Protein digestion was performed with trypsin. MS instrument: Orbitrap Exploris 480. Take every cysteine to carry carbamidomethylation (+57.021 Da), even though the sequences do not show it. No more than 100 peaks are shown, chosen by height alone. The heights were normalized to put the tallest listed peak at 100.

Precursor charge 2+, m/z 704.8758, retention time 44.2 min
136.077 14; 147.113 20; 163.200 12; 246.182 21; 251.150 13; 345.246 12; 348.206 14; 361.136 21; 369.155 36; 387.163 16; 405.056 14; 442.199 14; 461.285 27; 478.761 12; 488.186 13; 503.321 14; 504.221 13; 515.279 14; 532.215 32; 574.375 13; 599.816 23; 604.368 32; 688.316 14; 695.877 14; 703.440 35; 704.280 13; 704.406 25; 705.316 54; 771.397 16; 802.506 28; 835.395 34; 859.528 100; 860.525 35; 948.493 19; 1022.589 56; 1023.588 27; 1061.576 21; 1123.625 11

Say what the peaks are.
  147.113 y_1 +K
  246.182 y_2 +V
  503.321 y_5 +SAV
  604.368 y_6 +T
  802.506 y_8 +VV
  859.528 y_9 +G
  1022.589 y_10 +Y
  387.163 b_6
  369.155 b_6-H2O
  532.215 b_7-H2O
  695.877 precursor-H2O^2
  136.077 imm. Y
  860.525 y_9 iso1
  1023.588 y_10 iso1

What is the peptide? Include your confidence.
GGGGGTYGVVTSAVVK (99%)

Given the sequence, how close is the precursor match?
Taking 704.8752 as the calculated m/z, the error equals +0.9 ppm.

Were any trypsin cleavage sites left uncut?
Count: 0.

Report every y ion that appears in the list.
y1, y2, y5, y6, y8, y9 and y10.